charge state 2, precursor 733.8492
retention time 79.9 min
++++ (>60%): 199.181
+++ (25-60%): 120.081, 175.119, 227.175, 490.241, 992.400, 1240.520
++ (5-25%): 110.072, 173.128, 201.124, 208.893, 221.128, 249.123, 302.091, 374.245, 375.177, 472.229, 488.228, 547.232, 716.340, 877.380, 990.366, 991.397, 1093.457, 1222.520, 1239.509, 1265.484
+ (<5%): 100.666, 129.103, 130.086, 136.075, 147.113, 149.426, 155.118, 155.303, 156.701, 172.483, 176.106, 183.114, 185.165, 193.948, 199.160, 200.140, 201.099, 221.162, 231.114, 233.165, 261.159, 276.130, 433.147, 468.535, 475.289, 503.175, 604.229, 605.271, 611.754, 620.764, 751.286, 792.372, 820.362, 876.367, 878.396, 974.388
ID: IIFTNGSEDPW(+31.99)R
Estimated confidence: highly likely
Other candidates: -
Modifications: dioxidation on W11
Theoretical neutral mass: 1465.6838 Da
Error: +0.1 ppm
Matched intensity: 69%
Cleavages seen: 6 of 11
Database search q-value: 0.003
Order not shown by the fragments: N5-E8, P10-W11
Peak assignments:
a2 199.18
b2 227.18
y10 1240.52
y1 175.12
immonium F 120.08
y3 490.24
y8 992.40
y9 1093.46
FT-CO internal 221.13
FT internal 249.12
y3-H2O 472.23
b3 374.25
y2-H2O 375.18
y10-H2O 1222.52
y9++ 547.23
y10-H2O++ 611.75
y10++ 620.76
y8-H2O 974.39
y4 605.27
IF internal 261.16
IF-CO internal 233.17
b4 475.29
FT-H2O internal 231.11

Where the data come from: The sample was obtained from Arabidopsis thaliana. Conditions of this sample: strain: Columbia-0; genotype: wild type. Peptides were produced with trypsin as the protease. These are HCD spectra acquired on Q Exactive HF.